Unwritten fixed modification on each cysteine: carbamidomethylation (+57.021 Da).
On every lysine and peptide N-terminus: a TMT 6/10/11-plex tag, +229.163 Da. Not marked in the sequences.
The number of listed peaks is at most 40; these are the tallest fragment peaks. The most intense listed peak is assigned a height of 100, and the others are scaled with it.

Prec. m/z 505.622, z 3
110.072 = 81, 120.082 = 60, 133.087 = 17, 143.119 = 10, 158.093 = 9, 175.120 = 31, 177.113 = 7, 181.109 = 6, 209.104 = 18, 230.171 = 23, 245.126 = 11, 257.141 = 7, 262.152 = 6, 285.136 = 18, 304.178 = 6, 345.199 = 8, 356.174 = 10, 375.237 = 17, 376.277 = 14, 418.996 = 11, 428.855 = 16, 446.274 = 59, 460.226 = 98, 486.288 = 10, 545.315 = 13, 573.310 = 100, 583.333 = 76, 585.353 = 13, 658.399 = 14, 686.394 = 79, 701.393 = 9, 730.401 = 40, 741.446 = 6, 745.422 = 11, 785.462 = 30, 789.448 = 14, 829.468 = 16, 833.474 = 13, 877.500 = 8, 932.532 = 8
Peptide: DDIIVFHALSR (0.99)
Formula: C66[13C]4H112N17[15N]O19 | Share of listed intensity explained: 84% | Bond coverage: 10 of 10 | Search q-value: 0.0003 | Neutral mass: 1513.844 Da | Specificity: one end was not made by the enzyme | Order taken from the database: none
Ions assigned: 110.072 = Imm-H; 120.082 = Imm-F; 158.093 = y1-NH3; 175.120 = y1; 181.109 = internal HA-CO; 209.104 = internal HA; 230.171 = intact tag; 245.126 = y2-NH3; 257.141 = internal FH-CO; 262.152 = y2; 285.136 = internal FH; 345.199 = b1; 356.174 = internal FHA; 375.237 = y3; 446.274 = y4; 460.226 = b2; 545.315 = a3; 573.310 = b3; 583.333 = y5; 658.399 = a4; 686.394 = b4; 730.401 = y6; 785.462 = b5; 829.468 = y7; 932.532 = b6

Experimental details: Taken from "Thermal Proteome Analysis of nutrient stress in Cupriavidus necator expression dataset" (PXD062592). The sample was sourced from Cupriavidus necator H16. Experimental condition: strain: H16; material: cells. Proteolytic enzyme: trypsin. Mass spectrometer used: Q Exactive. These are deconvoluted peaks, so an ion of higher charge, the precursor included, can appear at its 1+ m/z.